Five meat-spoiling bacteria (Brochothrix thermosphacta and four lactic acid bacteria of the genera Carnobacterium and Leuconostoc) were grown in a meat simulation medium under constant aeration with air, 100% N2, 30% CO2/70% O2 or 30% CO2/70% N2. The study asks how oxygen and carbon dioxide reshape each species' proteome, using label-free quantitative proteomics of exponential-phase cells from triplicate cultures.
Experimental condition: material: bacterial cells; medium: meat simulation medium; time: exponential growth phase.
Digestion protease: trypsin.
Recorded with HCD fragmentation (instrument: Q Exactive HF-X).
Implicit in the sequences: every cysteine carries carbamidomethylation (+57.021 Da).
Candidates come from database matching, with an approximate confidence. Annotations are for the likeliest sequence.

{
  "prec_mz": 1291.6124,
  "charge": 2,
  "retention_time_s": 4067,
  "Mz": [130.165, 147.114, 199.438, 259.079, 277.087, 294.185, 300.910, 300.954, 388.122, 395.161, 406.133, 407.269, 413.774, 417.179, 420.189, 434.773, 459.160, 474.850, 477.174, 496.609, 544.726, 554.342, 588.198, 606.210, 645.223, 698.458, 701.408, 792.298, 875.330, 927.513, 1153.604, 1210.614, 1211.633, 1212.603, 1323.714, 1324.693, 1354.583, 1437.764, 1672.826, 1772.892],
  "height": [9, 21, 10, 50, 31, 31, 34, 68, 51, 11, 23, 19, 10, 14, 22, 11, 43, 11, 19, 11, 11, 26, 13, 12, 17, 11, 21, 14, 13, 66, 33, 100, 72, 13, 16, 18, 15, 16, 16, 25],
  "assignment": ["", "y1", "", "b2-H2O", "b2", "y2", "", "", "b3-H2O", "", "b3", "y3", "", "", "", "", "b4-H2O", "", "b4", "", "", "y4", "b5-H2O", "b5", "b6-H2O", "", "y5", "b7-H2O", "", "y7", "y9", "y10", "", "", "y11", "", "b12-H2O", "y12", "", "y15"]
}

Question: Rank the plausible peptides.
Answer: EM(ox)EAEGFTSFNLGPEPEFFLFK
Assignment confidence: 99%